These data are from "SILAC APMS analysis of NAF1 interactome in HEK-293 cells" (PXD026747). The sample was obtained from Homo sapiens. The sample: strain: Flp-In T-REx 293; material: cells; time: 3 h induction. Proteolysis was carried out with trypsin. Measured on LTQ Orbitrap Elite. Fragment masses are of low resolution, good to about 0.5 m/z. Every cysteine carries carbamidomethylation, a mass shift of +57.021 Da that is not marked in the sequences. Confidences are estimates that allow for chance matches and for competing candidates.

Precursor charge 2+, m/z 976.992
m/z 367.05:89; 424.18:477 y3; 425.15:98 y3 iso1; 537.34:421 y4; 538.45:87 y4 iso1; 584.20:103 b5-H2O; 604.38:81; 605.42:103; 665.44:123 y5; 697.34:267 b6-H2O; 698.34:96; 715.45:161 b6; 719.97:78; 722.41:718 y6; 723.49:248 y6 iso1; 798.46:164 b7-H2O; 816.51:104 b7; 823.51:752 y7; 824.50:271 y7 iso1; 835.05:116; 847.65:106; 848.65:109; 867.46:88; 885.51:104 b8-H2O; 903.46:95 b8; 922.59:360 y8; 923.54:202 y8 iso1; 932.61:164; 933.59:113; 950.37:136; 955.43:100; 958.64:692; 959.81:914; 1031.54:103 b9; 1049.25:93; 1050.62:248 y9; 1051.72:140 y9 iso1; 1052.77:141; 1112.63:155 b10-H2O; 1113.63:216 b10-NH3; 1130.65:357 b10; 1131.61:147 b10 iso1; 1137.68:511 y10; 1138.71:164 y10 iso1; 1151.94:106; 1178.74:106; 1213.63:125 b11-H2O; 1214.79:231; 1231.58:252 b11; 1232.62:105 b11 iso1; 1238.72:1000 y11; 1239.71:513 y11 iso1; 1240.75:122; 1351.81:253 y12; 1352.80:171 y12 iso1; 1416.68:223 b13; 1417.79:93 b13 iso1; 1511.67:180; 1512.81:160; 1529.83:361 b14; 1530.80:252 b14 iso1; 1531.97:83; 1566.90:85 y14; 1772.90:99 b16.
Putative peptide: EEQSQITSQVTGQIGWR[Label:13C(6)] (confidence 99%)
Modified residues: a heavy SILAC label on R17
Formula: C76[13C]6H131N25O30
Monoisotopic mass: 1951.9695 Da
Share of listed intensity explained: 71%
Bonds covered: 12 of 16
Source protein: AP-2 complex subunit mu (AP2M1, Q96CW1)
Organism: Homo sapiens
Order not shown by the fragments: E1-Q3, S4-Q5, G15-W16